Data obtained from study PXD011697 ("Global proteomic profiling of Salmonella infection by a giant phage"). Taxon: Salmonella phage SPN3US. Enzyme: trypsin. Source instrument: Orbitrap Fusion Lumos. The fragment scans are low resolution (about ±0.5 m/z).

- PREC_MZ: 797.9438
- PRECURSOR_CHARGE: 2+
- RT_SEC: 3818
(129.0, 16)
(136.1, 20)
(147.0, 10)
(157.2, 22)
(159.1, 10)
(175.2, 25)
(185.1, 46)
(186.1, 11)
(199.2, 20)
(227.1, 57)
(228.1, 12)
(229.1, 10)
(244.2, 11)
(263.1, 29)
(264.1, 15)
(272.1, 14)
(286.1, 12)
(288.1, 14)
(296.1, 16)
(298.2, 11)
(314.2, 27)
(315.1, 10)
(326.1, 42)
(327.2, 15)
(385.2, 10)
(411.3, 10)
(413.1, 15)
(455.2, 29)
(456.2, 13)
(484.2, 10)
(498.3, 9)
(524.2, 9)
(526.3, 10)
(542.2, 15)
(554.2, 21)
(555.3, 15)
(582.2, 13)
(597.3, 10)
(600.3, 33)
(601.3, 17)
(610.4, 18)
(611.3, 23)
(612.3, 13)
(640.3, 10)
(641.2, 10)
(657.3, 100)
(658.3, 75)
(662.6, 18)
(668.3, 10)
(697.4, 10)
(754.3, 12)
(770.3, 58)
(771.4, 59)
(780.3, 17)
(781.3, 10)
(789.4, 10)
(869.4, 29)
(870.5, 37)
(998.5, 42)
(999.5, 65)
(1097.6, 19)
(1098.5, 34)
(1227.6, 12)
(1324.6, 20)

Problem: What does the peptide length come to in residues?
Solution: The peptide is 15 residues long.

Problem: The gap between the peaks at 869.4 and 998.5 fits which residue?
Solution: Delta = 129.1; match: glutamate (E) (residue mass 129.0).

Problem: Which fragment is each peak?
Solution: 175.2 y1, 288.1 y2, 600.3 y5, 657.3 y6, 770.3 y7, 869.4 y8, 998.5 y9, 1097.6 y10, 185.1 b2, 272.1 b3, 498.3 b5, 597.3 b6, 582.2 y5-H2O, 640.3 y6-NH3, 157.2 a2, 244.2 a3, 601.3 y5 isotope

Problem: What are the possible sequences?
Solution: IASPEVEVLGPNTIR, probability 99%